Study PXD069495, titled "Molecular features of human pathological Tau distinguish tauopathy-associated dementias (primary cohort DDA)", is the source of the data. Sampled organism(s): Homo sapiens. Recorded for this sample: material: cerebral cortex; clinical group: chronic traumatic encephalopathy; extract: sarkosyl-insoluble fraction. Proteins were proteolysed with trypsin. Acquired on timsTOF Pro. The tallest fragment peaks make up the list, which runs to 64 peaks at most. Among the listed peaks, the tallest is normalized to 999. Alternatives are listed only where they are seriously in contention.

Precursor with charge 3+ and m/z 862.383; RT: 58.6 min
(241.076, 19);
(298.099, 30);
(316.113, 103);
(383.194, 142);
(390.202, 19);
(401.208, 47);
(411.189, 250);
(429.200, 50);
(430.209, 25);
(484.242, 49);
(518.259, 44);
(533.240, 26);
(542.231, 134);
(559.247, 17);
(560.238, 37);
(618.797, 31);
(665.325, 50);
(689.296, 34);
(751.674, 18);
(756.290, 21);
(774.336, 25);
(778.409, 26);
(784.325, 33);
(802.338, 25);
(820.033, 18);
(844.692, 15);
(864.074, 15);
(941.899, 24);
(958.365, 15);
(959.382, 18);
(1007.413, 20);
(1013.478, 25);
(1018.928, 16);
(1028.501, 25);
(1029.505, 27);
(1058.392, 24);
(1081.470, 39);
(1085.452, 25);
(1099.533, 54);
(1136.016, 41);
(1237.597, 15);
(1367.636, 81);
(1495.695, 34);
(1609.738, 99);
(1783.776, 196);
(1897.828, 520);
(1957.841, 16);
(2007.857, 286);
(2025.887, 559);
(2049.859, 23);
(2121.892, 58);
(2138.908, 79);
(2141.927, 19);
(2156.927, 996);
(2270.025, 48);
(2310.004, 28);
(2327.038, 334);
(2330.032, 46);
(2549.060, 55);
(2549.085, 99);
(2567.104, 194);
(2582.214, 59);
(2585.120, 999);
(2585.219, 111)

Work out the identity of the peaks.
b(3)-H2O+ = 298.099; b(3)+ = 316.113; y(3)+ = 390.202; b(4)-H2O+ = 411.189; b(4)+ = 429.200; GLMQ internal = 430.209; y(4)+ = 518.259; b(5)-H2O+ = 542.231; b(5)+ = 560.238; y(10)++ = 618.797; y(5)+ = 665.325; y(6)+ = 778.409; b(7)-H2O+ = 784.325; b(7)+ = 802.338; b(8)-H2O+ = 958.365; y(8)+ = 1028.501; y(8)+ isotope = 1029.505; y(9)+ = 1099.533; y(11)+ = 1367.636; y(12)+ = 1495.695; y(13)+ = 1609.738; y(14)+ = 1783.776; y(15)+ = 1897.828; y(16)-H2O+ = 2007.857; y(16)+ = 2025.887; b(17)-H2O+ = 2049.859; y(17)-H2O+ = 2138.908; y(17)+ = 2156.927; y(18)+ = 2270.025; y(19)-NH3+ = 2310.004; y(19)+ = 2327.038; prec+ = 2585.120

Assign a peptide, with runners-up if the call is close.
EEGLMQNC[Propionamide]NQMHASYLFQQDK 99%

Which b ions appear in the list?
b3, b4, b5 and b7.